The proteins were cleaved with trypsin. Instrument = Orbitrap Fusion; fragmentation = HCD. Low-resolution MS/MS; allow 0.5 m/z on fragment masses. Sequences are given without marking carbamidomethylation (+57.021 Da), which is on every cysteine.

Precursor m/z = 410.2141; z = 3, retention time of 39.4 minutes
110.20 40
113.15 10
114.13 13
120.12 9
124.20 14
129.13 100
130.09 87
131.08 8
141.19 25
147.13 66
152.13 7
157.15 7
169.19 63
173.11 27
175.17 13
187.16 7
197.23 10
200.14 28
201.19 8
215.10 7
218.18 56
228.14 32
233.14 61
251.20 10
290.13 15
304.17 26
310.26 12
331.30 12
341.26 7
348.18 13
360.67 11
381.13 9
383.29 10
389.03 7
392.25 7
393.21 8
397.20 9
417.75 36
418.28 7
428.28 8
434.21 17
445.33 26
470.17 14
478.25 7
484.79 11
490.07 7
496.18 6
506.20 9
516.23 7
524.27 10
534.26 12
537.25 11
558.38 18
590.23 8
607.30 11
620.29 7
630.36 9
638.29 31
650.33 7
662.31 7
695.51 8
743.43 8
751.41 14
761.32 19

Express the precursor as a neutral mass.
It is 1227.620 Da, since (m/z − 1.00728) × 3 gives that value.

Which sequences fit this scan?
1. M(+15.99)ITGDHLNIAK	0.99

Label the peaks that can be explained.
110.20 imm H
120.12 a1
129.13 y1-H2O
147.13 y1
200.14 y2-H2O
218.18 y2
233.14 a2
290.13 y8^3
331.30 y3
348.18 y6^2
428.28 y4-NH3
434.21 y8^2
445.33 y4
484.79 y9^2
516.23 b5-H2O
534.26 b5
558.38 y5
695.51 y6